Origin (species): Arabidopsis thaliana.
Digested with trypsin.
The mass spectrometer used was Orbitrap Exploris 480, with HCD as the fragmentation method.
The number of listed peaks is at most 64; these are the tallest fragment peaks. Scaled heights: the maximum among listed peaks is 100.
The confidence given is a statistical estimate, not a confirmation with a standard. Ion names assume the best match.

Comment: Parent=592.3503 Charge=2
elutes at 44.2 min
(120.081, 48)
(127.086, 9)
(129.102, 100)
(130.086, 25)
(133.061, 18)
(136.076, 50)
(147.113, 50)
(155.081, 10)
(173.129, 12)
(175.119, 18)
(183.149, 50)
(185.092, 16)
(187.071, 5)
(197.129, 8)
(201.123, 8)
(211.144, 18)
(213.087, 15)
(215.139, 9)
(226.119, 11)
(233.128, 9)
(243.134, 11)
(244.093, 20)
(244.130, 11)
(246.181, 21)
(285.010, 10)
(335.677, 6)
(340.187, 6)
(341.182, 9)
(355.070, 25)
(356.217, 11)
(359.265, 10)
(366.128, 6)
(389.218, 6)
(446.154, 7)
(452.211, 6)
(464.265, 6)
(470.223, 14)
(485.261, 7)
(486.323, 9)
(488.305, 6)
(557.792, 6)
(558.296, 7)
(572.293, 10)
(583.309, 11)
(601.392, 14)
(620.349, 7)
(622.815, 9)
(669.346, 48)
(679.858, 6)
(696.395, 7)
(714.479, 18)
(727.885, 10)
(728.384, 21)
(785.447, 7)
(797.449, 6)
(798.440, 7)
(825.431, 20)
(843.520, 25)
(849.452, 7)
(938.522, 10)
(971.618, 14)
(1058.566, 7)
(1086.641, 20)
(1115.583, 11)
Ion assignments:
mz,ion
147.113,y1
246.181,y2
359.265,y3
601.392,y5
201.123,b2
583.309,b6
825.431,b8
938.522,b9
129.102,y1-H2O
130.086,y1-NH3
173.129,a2
Proposed peptides:
1. ISGLPDELLVK (low)
2. ISGLPDEILVK (low)
Neutral mass: 1182.686 Da